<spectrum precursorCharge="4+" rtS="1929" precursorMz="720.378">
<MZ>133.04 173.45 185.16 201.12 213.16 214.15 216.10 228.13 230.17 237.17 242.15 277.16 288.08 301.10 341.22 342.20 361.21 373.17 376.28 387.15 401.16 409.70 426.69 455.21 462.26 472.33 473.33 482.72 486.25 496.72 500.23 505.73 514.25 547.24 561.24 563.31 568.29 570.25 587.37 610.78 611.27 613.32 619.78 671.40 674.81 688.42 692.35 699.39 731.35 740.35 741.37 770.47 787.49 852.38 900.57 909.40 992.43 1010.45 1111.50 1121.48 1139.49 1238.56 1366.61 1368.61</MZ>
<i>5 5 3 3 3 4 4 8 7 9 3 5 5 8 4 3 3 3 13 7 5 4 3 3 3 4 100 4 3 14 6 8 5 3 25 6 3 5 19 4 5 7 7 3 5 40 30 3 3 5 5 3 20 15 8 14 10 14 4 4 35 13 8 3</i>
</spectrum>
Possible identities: {"[TMT6plex]-MTTEC[Carbamidomethyl]GTEVQIVGDDLLVTNPK[TMT6plex]": "confident"}
Modified residues: a TMT 6/10/11-plex tag on the N-terminus, carbamidomethylation on C5 and a TMT 6/10/11-plex tag on K22 | Chemical formula: C117[13C]8H210N28[15N]2O42S2 | Calculated monoisotopic mass: 2877.4869 Da | Backbone bonds with an ion: 16 of 21 | Measured neutral mass: 2877.483 Da | Order taken from the database: I11-L16
Peak annotations: 473.33 = y(2); 688.42 = y(4); 1139.49 = b(8); 692.35 = b(4); 787.49 = y(5); 587.37 = y(3); 852.38 = b(5); 909.40 = b(6); 1010.45 = b(7); 376.28 = y(1); 1238.56 = b(9); 992.43 = b(7)-H2O; 237.17 = y(2)²⁺; 228.13 = int(VQ); 900.57 = y(6); 1366.61 = b(10); 387.15 = int(VGDD); 230.17 = cleaved tag; 563.31 = b(3); 288.08 = int(GDD); 401.16 = int(GDDL); 133.04 = Imm-C(cam); 214.15 = int(QI-CO); 216.10 = int(TN); 341.22 = int(VQI); 1111.50 = a(8); 1121.48 = b(8)-H2O; 462.26 = b(2); 185.16 = int(IV-CO); 201.12 = int(VT); 770.47 = y(5)-NH3; 671.40 = y(4)-NH3; 242.15 = int(QI); 213.16 = int(IV); 342.20 = int(DLL); 361.21 = b(1)

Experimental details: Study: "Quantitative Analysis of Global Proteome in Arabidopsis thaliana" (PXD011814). The sample derives from Arabidopsis thaliana. Protease used: trypsin. The spectra come from Q Exactive, and fragmentation was by HCD.